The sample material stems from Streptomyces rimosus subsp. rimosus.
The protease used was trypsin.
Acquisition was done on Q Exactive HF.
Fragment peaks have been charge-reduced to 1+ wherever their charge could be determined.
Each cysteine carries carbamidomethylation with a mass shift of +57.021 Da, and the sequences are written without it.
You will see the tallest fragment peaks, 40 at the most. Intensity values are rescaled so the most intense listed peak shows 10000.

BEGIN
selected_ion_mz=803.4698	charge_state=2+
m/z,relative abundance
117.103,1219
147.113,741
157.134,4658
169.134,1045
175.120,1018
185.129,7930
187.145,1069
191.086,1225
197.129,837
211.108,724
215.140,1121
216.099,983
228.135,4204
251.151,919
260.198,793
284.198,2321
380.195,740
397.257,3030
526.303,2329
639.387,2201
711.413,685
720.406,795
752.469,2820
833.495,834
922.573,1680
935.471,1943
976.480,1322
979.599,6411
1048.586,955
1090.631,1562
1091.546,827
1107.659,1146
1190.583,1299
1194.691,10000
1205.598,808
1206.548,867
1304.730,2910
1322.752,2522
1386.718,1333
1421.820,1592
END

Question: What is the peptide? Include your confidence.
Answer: AIVQSQGGILLEHLK (almost certain, 99%)

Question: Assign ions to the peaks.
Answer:
ion	m/z
y_1	147.11
y_2	260.20
y_3	397.26
y_4	526.30
y_5	639.39
y_6	752.47
y_8	922.57
y_9	979.60
y_10	1107.66
y_11	1194.69
y_12	1322.75
y_13	1421.82
y_13^2+	711.41
b_2	185.13
b_3	284.20
y_10-NH3	1090.63
y_12-H2O	1304.73
a_2	157.13
internal QS	216.10
internal VQ	228.14
internal HL	251.15
internal LEH	380.20

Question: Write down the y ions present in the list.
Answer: y1, y2, y3, y4, y5, y6, y8, y9, y10, y11, y12 and y13.

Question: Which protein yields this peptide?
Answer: Acetyl-coenzyme A synthetase (acsA4, A0ABY3ZBS0), residues 294 to 308.

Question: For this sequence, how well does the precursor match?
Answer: The m/z should be 803.4698 in theory, so the error is 0.0 ppm.

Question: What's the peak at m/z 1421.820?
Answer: You are looking at y_13 at m/z 1421.820, which corresponds to the last 13 residues (VQSQGGILLEHLK), charge 1+.